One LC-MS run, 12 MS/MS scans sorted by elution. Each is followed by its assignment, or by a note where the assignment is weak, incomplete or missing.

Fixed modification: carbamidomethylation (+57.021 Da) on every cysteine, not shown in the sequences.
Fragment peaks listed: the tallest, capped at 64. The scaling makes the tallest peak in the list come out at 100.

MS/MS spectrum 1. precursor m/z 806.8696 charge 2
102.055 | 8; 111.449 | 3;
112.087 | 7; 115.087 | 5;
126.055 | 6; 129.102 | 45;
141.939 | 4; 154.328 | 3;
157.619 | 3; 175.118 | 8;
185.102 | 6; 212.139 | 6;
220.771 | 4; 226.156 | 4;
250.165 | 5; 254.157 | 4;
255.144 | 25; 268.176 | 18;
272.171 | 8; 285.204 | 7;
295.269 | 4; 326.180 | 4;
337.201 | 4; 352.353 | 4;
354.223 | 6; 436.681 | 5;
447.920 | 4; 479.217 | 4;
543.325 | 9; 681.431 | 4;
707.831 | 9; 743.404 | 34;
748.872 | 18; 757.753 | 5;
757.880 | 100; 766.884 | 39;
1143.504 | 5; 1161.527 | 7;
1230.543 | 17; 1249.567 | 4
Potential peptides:
1. KRS[+79.9663]SSEDAESLAPR (prob. 75%)
2. KRSSS[+79.9663]EDAESLAPR (prob. 5%)
3. none of these (prob. 20%)
The site of the modification is ambiguous.
Fragment ions, assuming the first: 102.055: imm. E | 112.087: imm. R-NH3 | 175.118: y1 | 255.144: y2-NH3 | 268.176: b2-NH3 | 272.171: y2 | 285.204: b2 | 326.180: y3-NH3 | 354.223: b3-H3PO4 | 543.325: y5 | 743.404: y7 | 757.880: parent-H3PO4^2 | 1161.527: y11

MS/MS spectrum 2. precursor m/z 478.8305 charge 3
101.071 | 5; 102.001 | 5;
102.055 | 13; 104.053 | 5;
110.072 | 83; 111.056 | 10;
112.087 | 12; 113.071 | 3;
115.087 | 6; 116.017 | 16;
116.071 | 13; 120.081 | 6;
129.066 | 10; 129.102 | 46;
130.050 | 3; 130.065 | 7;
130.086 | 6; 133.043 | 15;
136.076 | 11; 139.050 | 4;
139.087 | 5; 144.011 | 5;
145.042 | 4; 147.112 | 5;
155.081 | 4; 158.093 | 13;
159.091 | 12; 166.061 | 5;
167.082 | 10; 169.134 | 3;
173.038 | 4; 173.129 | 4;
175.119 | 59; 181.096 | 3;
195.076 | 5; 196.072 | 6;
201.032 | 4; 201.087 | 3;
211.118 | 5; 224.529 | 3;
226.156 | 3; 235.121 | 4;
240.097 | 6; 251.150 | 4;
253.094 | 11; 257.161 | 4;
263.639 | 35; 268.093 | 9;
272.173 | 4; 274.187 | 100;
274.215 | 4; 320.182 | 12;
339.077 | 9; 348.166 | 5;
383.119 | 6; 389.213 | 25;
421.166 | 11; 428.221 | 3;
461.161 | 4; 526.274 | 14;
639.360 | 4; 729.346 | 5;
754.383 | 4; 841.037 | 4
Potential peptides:
1. CGS[+79.9663]S[+79.9663]EDLHDVR (prob. 99%)
Modifications: phosphorylation on S3 and phosphorylation on S4
Error: +0.9 ppm
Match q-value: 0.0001
Fragment ions: 102.055: imm. E | 110.072: imm. H | 112.087: imm. R-NH3 | 133.043: a1 | 158.093: y1-NH3 | 175.119: y1 | 251.150: internal LH | 253.094: internal HD | 257.161: y2-NH3 | 263.639: y4^2 | 274.187: y2 | 320.182: y5^2 | 389.213: y3 | 526.274: y4 | 639.360: y5 | 754.383: y6

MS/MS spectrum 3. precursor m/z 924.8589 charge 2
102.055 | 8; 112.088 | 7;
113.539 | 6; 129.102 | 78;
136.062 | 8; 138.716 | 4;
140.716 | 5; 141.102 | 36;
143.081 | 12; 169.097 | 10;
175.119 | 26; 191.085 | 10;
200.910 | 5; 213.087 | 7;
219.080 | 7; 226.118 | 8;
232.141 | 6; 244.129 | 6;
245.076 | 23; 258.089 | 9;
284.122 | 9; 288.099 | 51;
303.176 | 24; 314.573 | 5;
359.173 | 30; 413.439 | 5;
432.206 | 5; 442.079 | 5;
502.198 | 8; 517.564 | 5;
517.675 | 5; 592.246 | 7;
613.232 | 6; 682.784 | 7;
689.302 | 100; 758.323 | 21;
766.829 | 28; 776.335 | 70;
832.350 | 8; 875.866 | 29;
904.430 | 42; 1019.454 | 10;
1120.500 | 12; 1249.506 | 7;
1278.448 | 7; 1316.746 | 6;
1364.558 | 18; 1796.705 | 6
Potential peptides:
1. SMS[+79.9663]VDETDKSPCEAGR (prob. 99%)
Modifications: phosphorylation on S3
Error: -1.9 ppm
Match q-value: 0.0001
Fragment ions: 102.055: imm. E | 112.088: imm. R-NH3 | 175.119: y1 | 191.085: a2 | 219.080: b2 | 232.141: y2 | 244.129: internal DK | 245.076: internal DE | 258.089: internal PC | 288.099: b3-H3PO4 | 303.176: y3 | 432.206: internal TDKS | 502.198: b5-H3PO4 | 592.246: y5 | 682.784: y12^2 | 689.302: y6 | 758.323: y7-H2O | 766.829: y14-H3PO4^2 | 776.335: y7 | 832.350: y15-H3PO4^2 | 875.866: parent-H3PO4^2 | 904.430: y8 | 1019.454: y9 | 1120.500: y10 | 1364.558: y12

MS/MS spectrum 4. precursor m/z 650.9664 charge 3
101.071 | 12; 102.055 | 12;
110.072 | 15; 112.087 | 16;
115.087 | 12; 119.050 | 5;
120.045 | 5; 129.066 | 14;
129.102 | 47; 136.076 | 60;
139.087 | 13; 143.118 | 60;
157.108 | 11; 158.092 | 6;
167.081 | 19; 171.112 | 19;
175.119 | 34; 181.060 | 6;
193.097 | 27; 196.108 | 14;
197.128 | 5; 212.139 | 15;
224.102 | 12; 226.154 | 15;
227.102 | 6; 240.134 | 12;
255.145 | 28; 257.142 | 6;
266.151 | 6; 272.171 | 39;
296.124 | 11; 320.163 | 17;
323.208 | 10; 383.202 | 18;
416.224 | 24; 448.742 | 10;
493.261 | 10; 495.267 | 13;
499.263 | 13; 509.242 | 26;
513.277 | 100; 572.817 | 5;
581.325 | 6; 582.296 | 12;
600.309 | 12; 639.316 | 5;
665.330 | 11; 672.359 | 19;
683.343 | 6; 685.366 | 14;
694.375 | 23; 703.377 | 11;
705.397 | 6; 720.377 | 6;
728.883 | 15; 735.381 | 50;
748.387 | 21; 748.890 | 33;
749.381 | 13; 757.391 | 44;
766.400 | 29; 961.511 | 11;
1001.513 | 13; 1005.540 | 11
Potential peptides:
1. AGLGS[+79.9663]PERPPKTS[+79.9663]PGSPR (prob. 60%)
2. AGLGS[+79.9663]PERPPKT[+79.9663]SPGSPR (prob. 40%)
The site of the modification is ambiguous.
Fragment ions, assuming the first: 101.071: a2 | 102.055: imm. E | 112.087: imm. R-NH3 | 129.066: b2 | 157.108: y1-H2O | 158.092: y1-NH3 | 175.119: y1 | 255.145: y2-NH3 | 257.142: y5^2 | 272.171: y2 | 323.208: internal PPK | 383.202: internal PER | 416.224: y4 | 495.267: y5-H2O | 513.277: y5 | 581.325: y11-H3PO4^2 | 582.296: y6-H3PO4 | 683.343: y7-H3PO4 | 694.375: y13-H3PO4^2 | 1005.540: y10-H3PO4

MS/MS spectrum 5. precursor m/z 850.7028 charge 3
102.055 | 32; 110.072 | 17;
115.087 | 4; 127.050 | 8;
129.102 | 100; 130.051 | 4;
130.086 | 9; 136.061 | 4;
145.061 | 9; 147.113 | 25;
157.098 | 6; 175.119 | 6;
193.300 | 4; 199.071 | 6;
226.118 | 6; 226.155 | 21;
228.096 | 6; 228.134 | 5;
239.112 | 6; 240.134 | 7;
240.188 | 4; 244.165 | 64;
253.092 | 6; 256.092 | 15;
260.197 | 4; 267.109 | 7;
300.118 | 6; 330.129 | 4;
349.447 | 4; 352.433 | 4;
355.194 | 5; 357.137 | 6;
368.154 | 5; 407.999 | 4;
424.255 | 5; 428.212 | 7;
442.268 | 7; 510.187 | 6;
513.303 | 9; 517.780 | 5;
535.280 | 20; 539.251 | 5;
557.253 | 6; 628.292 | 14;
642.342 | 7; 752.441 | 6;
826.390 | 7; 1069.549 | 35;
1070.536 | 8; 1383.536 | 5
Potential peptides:
1. GS[+79.9663]ETGSETHESDLAPSDKEAPTPK (prob. 25%)
2. GSETGSETHES[+79.9663]DLAPSDKEAPTPK (prob. 20%)
3. GSETGS[+79.9663]ETHESDLAPSDKEAPTPK (prob. 20%)
4. GSETGSET[+79.9663]HESDLAPSDKEAPTPK (prob. 10%)
5. none of these (prob. 25%)
The site of the modification is ambiguous.
Fragment ions, assuming the first: 102.055: imm. E | 110.072: imm. H | 127.050: b2-H3PO4 | 129.102: y1-H2O | 130.086: y1-NH3 | 145.061: internal GS | 147.113: y1 | 226.155: y2-H2O | 239.112: internal TH | 244.165: y2 | 256.092: b3-H3PO4 | 267.109: internal HE | 300.118: internal PSD | 357.137: b4-H3PO4 | 368.154: internal ETH | 424.255: y4-H2O | 428.212: internal PSDK | 442.268: y4 | 513.303: y5 | 535.280: y10^2 | 557.253: internal PSDKE | 628.292: internal PSDKEA | 642.342: y6 | 1069.549: y10

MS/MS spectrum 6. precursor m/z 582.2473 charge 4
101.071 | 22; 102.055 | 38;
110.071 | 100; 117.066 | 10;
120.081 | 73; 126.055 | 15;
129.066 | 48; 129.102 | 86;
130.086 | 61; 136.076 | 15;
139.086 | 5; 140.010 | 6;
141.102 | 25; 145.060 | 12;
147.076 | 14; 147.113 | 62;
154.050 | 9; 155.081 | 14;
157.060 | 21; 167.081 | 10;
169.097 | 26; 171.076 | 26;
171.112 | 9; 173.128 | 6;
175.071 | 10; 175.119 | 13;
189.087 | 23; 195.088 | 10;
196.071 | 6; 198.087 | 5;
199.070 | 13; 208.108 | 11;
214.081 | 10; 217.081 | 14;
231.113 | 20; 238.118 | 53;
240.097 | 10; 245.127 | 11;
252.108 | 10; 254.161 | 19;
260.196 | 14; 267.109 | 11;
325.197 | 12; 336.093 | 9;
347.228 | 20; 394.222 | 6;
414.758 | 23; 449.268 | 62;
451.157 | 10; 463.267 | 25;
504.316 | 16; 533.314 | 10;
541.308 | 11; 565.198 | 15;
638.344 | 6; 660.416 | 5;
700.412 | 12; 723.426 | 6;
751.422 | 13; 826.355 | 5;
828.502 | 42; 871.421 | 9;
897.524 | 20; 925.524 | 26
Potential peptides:
1. AGSSEFDSEHNLT[+79.9663]SNEGHSLK (prob. 35%)
2. AGSSEFDS[+79.9663]EHNLTSNEGHSLK (prob. 20%)
3. AGS[+79.9663]SEFDSEHNLTSNEGHSLK (prob. 15%)
4. AGSS[+79.9663]EFDSEHNLTSNEGHSLK (prob. 15%)
5. none of these (prob. 15%)
The site of the modification is ambiguous.
Fragment ions, assuming the first: 101.071: a2 | 102.055: imm. E | 110.071: imm. H | 120.081: imm. F | 129.066: b2 | 129.102: y1-H2O | 130.086: y1-NH3 | 147.113: y1 | 198.087: b3-H2O | 260.196: y2 | 347.228: y3 | 541.308: y5 | 871.421: y8

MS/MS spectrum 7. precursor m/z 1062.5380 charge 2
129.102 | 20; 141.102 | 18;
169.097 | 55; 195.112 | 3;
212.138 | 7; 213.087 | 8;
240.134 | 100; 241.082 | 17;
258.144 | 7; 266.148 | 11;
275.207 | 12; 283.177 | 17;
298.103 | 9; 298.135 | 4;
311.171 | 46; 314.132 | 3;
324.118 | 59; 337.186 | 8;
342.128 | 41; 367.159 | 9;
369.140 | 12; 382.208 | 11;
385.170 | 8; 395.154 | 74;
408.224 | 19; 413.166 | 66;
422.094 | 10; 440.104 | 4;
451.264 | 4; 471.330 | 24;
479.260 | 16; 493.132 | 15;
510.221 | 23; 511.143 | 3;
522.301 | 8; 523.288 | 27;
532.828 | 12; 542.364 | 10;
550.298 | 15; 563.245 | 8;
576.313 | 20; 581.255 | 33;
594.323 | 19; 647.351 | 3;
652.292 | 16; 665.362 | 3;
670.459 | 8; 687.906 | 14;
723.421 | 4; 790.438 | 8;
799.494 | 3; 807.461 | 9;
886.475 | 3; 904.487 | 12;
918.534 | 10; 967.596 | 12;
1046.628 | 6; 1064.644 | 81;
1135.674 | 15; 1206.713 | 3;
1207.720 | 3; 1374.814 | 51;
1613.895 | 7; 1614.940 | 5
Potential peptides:
1. [+42.0106]-S[+79.9663]ETAPAAPAAAPPAEKAPVKK (prob. 98%)
Modifications: acetylation on the N-terminus and phosphorylation on S1
Error: -2.3 ppm
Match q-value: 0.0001
Fragment ions: 129.102: y1-H2O | 141.102: internal AP-CO | 169.097: internal AP | 195.112: internal PP | 240.134: internal APA | 241.082: b2-H3PO4 | 258.144: internal EK | 266.148: internal APP | 275.207: y2 | 311.171: internal APAA | 337.186: internal PAAP | 342.128: b3-H3PO4 | 408.224: internal PAAPA | 413.166: b4-H3PO4 | 422.094: b3-H2O | 440.104: b3 | 471.330: y4 | 479.260: internal PAAPAA | 493.132: b4-H2O | 510.221: b5-H3PO4 | 511.143: b4 | 523.288: internal PPAEK | 532.828: y10^2 | 542.364: y5 | 581.255: b6-H3PO4 | 594.323: internal PPAEKA | 652.292: b7-H3PO4 | 670.459: y6 | 687.906: y14^2 | 723.421: y15^2 | 799.494: y7 | 807.461: y17^2 | 967.596: y9 | 1046.628: y10-H2O | 1064.644: y10 | 1135.674: y11 | 1206.713: y12 | 1207.720: y12+i | 1374.814: y14

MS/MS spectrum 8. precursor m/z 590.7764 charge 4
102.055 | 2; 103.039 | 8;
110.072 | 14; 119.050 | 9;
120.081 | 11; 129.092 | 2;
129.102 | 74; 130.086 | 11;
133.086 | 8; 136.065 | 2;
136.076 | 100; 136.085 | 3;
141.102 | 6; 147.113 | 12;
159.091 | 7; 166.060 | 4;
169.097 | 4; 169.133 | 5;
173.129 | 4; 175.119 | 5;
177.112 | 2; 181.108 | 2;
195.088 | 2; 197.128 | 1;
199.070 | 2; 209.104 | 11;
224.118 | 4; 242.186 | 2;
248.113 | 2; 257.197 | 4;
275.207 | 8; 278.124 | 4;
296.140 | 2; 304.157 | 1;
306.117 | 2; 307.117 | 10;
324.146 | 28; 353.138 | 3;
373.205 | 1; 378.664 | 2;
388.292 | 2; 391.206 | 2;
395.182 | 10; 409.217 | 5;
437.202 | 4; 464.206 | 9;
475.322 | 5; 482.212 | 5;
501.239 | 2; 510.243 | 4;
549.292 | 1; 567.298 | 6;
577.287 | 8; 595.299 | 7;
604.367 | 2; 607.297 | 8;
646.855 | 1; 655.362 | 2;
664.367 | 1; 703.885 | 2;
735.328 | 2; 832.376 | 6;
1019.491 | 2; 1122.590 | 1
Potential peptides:
1. WHASLY[+79.9663]PASGRSS[+79.9663]PVESLKK (prob. 40%)
2. WHASLYPASGRS[+79.9663]S[+79.9663]PVESLKK (prob. 15%)
3. WHASLY[+79.9663]PASGRS[+79.9663]SPVESLKK (prob. 10%)
4. WHASLYPAS[+79.9663]GRSS[+79.9663]PVESLKK (prob. 10%)
5. none of these (prob. 25%)
The site of the modification is ambiguous.
Fragment ions, assuming the first: 102.055: imm. E | 110.072: imm. H | 129.102: y1-H2O | 130.086: y1-NH3 | 136.076: imm. Y | 141.102: internal PA-CO | 147.113: y1 | 159.091: imm. W | 169.097: internal PA | 169.133: internal PV-CO | 181.108: internal HA-CO | 197.128: internal PV | 209.104: internal HA | 242.186: internal LK | 257.197: y2-H2O | 275.207: y2 | 324.146: b2 | 388.292: y3 | 395.182: b3 | 409.217: internal HASL | 464.206: b4-H2O | 475.322: y4 | 482.212: b4 | 577.287: b5-H2O | 595.299: b5 | 604.367: y5 | 664.367: y13-H3PO4^2

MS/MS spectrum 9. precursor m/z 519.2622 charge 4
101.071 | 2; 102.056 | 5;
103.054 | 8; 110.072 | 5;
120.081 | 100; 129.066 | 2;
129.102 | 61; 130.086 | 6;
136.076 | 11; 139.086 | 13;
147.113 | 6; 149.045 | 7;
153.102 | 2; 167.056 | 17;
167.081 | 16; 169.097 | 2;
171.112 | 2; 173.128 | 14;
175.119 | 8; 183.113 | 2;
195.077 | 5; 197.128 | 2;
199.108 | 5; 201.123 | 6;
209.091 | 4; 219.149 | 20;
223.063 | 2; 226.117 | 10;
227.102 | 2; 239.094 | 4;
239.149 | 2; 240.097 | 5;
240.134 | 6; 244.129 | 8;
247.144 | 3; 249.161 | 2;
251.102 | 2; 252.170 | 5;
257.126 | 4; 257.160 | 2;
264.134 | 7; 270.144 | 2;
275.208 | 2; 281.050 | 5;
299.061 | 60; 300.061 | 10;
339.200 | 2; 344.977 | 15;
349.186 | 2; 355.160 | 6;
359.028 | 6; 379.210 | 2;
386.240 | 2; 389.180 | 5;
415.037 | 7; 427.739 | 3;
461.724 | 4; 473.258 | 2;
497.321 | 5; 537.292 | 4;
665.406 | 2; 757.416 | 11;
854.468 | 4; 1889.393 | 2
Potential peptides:
1. FVDKYSISLS[+79.9663]PPEQQKK (prob. 45%)
2. FVDKYSIS[+79.9663]LSPPEQQKK (prob. 20%)
3. FVDKYS[+79.9663]ISLSPPEQQKK (prob. 15%)
4. FVDKY[+79.9663]SISLSPPEQQKK (prob. 10%)
The site of the modification is ambiguous.
Fragment ions, assuming the first: 101.071: imm. Q | 102.056: imm. E | 120.081: imm. F | 129.102: y1-H2O | 130.086: y1-NH3 | 136.076: imm. Y | 147.113: y1 | 219.149: a2 | 247.144: b2 | 275.208: y2 | 355.160: internal PEQ | 379.210: y6^2 | 386.240: y3-NH3 | 427.739: y7^2 | 757.416: y6 | 854.468: y7

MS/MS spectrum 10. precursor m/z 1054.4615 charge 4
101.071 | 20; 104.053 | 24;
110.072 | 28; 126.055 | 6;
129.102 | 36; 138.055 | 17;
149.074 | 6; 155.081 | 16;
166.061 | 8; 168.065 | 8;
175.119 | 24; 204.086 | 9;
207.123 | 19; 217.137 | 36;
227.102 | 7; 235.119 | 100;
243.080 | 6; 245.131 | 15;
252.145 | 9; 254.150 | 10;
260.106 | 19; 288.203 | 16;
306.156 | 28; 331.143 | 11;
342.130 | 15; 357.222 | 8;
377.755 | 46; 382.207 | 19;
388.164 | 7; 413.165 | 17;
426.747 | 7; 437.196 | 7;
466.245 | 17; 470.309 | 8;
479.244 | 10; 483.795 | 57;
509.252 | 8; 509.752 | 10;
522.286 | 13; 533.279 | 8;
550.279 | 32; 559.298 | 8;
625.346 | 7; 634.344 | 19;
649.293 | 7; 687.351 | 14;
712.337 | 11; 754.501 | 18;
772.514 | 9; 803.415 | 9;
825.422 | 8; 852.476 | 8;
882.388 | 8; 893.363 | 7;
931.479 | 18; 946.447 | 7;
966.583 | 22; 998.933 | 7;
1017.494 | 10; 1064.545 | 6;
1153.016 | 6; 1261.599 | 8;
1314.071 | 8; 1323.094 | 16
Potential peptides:
1. MLPHAPGVQMQAIPEDAVHEDS[+79.9663]GDEDGEDPDKRIS[+79.9663]IR (prob. 90%)
Modifications: phosphorylation on S22 and phosphorylation on S35
Error: +1.1 ppm
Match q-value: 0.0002
Fragment ions: 101.071: imm. Q | 104.053: imm. M | 110.072: imm. H | 155.081: internal PG | 175.119: y1 | 207.123: internal PH-CO | 217.137: a2 | 227.102: internal PE | 235.119: internal PH | 245.131: b2 | 254.150: internal PGV | 260.106: internal QM | 288.203: y2 | 306.156: internal PHA | 331.143: internal MQA | 342.130: internal PED | 357.222: y3-H3PO4 | 377.755: y6-H3PO4^2 | 382.207: internal PGVQ | 388.164: internal QMQ | 413.165: internal PEDA | 426.747: y6^2 | 437.196: y3-H2O | 466.245: b9^2 | 470.309: y4-H3PO4 | 479.244: b4 | 483.795: y8-H3PO4^2 | 522.286: a5 | 550.279: b5 | 559.298: internal PHAPGV | 634.344: y11-H3PO4^2 | 649.293: internal PEDAVH | 754.501: y6-H3PO4 | 803.415: b8 | 852.476: y6 | 882.388: y15-H2O^2 | 931.479: b9 | 966.583: y8-H3PO4 | 1064.545: y8 | 1261.599: b12

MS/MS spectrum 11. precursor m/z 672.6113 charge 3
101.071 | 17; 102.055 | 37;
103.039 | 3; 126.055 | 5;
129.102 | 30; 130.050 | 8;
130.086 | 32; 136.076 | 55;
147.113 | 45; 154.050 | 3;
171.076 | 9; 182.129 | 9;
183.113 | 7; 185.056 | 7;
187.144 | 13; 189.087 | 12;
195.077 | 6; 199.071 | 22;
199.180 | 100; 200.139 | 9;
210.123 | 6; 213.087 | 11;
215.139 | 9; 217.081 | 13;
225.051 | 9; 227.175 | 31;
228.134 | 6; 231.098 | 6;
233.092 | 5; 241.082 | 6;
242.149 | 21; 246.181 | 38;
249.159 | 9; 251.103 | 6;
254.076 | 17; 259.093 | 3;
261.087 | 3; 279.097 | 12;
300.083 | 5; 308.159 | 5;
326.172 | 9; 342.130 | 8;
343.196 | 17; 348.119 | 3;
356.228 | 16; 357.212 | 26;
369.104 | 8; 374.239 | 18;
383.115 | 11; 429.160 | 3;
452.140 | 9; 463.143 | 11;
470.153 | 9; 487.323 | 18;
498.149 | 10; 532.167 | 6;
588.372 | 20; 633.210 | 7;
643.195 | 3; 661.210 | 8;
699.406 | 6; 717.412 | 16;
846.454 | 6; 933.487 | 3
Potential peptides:
1. IIYDS[+79.9663]DS[+79.9663]ESEETLQVK (prob. 60%)
2. IIY[+79.9663]DSDS[+79.9663]ESEETLQVK (prob. 10%)
3. IIYDSDS[+79.9663]ES[+79.9663]EETLQVK (prob. 10%)
4. IIYDS[+79.9663]DSES[+79.9663]EETLQVK (prob. 5%)
The site of the modification is ambiguous.
Fragment ions, assuming the first: 101.071: imm. Q | 102.055: imm. E | 129.102: y1-H2O | 130.086: y1-NH3 | 136.076: imm. Y | 147.113: y1 | 187.144: internal TL-CO | 189.087: internal ES-CO | 199.071: internal ES-H2O | 199.180: a2 | 200.139: internal QV-CO | 213.087: internal ET-H2O | 215.139: internal TL | 217.081: internal ES | 227.175: b2 | 228.134: internal QV | 231.098: internal ET | 241.082: internal EE-H2O | 242.149: internal LQ | 246.181: y2 | 251.103: internal YD-CO | 259.093: internal EE | 279.097: internal YD | 343.196: internal TLQ | 356.228: y3-H2O | 357.212: y3-NH3 | 374.239: y3 | 487.323: y4 | 588.372: y5 | 699.406: y6-H2O | 717.412: y6 | 846.454: y7 | 933.487: y8

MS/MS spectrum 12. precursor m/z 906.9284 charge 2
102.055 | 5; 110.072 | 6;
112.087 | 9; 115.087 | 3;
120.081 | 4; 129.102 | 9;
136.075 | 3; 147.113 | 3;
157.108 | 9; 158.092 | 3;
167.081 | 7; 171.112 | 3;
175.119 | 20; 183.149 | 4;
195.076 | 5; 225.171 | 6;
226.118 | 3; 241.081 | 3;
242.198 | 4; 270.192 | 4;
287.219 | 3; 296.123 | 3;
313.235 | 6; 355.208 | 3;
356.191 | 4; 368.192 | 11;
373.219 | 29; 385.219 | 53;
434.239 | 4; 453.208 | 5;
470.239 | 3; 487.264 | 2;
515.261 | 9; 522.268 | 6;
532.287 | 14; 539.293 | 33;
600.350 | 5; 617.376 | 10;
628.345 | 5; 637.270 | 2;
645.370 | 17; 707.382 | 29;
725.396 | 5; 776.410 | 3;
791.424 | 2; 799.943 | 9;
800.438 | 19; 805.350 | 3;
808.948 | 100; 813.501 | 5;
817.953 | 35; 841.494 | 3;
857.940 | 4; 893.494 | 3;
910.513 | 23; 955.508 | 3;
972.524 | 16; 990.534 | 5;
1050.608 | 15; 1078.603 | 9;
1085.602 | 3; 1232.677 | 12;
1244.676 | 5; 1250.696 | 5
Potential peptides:
1. RIDFIPVS[+79.9663]PAPS[+79.9663]PTR (prob. 99%)
Modifications: phosphorylation on S8 and phosphorylation on S12
Error: +2.8 ppm
Fragment ions: 112.087: imm. R-NH3 | 120.081: imm. F | 157.108: y1-H2O | 158.092: y1-NH3 | 175.119: y1 | 242.198: a2 | 270.192: b2 | 355.208: y3-H2O | 356.191: y3-NH3 | 368.192: b3-NH3 | 373.219: y3 | 385.219: b3 | 515.261: b4-NH3 | 532.287: b4 | 539.293: y5-H3PO4 | 617.376: a5 | 628.345: b5-NH3 | 637.270: y5 | 645.370: b5 | 707.382: y7-H3PO4 | 725.396: b6-NH3 | 813.501: a7 | 841.494: b7 | 857.940: parent-H3PO4^2 | 910.513: b8-H3PO4 | 1078.603: b10-H3PO4

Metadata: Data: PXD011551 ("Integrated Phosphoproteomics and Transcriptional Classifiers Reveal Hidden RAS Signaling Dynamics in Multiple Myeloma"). Biological source: Homo sapiens. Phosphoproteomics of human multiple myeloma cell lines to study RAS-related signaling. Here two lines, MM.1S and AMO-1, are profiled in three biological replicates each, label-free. Recorded for this sample: health: multiple myeloma; strain: MM.1S; extract: phosphopeptide enrichment (Fe3+-IMAC). The peptides result from digestion with trypsin. The peptide ions were fragmented by HCD; the mass spectrometer was Q Exactive Plus.